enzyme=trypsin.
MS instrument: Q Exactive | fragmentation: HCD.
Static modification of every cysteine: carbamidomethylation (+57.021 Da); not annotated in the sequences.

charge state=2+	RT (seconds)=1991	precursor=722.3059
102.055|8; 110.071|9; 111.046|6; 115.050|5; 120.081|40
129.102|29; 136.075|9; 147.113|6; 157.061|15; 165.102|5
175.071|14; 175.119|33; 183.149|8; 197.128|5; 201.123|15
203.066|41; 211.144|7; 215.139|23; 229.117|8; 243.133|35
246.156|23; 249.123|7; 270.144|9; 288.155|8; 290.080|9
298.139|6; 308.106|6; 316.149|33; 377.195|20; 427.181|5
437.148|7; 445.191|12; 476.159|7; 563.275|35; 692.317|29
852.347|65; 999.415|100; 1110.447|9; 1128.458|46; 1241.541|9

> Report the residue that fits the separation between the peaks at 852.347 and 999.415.
The gap is 147.068, which matches phenylalanine (F), residue mass 147.068.

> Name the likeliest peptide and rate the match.
1. SDLEFCEWMAR: 99%

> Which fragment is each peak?
175.119 y1; 246.156 y2; 377.195 y3; 563.275 y4; 692.317 y5; 852.347 y6; 999.415 y7; 1128.458 y8; 1241.541 y9; 203.066 b2; 316.149 b3; 445.191 b4; 1110.447 y8-H2O; 298.139 b3-H2O; 427.181 b4-H2O; 175.071 a2; 288.155 a3; 201.123 int DL-CO; 215.139 int LE-CO; 229.117 int DL; 243.133 int LE; 290.080 int CE; 308.106 int FC; 437.148 int EFC; 476.159 int CEW; 102.055 imm(E); 120.081 imm(F)